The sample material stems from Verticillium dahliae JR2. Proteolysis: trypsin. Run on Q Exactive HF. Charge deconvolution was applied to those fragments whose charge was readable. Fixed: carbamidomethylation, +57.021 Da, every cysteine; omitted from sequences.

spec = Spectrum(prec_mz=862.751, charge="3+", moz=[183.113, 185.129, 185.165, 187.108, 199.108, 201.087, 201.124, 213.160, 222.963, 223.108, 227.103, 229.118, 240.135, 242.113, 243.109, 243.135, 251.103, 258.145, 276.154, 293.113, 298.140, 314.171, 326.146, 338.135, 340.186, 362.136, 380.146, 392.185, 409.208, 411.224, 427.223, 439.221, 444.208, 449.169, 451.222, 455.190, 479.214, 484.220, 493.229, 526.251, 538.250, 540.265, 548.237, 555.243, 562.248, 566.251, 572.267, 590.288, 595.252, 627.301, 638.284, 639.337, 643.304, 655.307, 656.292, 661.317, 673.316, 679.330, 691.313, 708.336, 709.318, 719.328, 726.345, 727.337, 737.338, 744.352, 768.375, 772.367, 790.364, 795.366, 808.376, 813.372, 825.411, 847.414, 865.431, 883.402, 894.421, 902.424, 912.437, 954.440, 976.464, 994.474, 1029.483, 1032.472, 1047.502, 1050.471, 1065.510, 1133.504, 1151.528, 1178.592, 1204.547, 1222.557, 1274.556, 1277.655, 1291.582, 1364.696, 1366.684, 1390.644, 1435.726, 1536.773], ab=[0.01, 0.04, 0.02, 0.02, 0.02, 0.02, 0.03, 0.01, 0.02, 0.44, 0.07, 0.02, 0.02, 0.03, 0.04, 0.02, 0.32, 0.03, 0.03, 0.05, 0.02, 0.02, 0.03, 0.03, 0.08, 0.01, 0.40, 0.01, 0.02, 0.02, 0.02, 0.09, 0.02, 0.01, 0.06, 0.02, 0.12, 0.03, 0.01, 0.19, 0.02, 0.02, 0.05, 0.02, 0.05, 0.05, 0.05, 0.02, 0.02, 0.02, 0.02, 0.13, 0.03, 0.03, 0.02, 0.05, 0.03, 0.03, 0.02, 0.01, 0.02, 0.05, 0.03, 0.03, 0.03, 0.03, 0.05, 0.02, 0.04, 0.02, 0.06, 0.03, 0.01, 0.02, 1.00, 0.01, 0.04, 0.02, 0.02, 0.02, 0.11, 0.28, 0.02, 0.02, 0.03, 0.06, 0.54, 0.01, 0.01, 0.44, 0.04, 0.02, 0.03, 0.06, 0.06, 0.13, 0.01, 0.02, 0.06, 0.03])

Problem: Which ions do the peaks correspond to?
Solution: {"276.15": "y2 +EK", "439.22": "y3 +Y", "526.25": "y4 +S", "639.34": "y5 +L", "768.38": "y6 +E", "865.43": "y7 +P", "994.47": "y8 +E", "1065.51": "y9 +A", "1178.59": "y10 +I", "1277.66": "y11 +V", "1364.70": "y12 +S", "1435.73": "y13 +A", "1536.77": "y14 +T", "251.10": "b2 +SY", "380.15": "b3 +E", "479.21": "b4 +V", "566.25": "b5 +S", "679.33": "b6 +L", "808.38": "b7 +E", "1050.47": "b9 +NQ", "1151.53": "b10 +T", "1222.56": "b11 +A", "258.15": "y2-18", "847.41": "y7-18", "976.46": "y8-18", "1047.50": "y9-18", "362.14": "b3-18", "548.24": "b5-18", "661.32": "b6-18", "790.36": "b7-18", "1032.47": "b9-18", "1133.50": "b10-18", "1204.55": "b11-18", "1291.58": "b12-18", "1390.64": "b13-18", "223.11": "a2", "451.22": "a4", "538.25": "a5", "183.11": "int SL-18", "185.13": "int IA", "185.17": "int VI-28", "187.11": "int VS", "199.11": "int EP-28", "201.09": "int AE", "201.12": "int SL", "213.16": "int VI", "227.10": "int EP", "229.12": "int EV", "243.11": "int NQ", "243.14": "int LE", "293.11": "int YE", "298.14": "int AEP", "314.17": "int IAE", "340.19": "int PEL", "392.19": "int YEV", "411.22": "int IAEP", "444.21": "int SLEN", "493.23": "int ELSY", "719.33": "int PELSYE"}

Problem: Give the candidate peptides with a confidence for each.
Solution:
1) SYEVSLENQTASVIAEPELSYEK (very strong)

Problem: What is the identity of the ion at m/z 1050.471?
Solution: The ion observed at m/z 1050.471 is b9. It represents the first 9 residues (SYEVSLENQ), charge 1+.

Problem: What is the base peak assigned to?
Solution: m/z 865.431 is y7: the last 7 residues (PELSYEK), charge 1+.

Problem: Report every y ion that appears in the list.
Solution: y2, y3, y4, y5, y6, y7, y8, y9, y10, y11, y12, y13 and y14.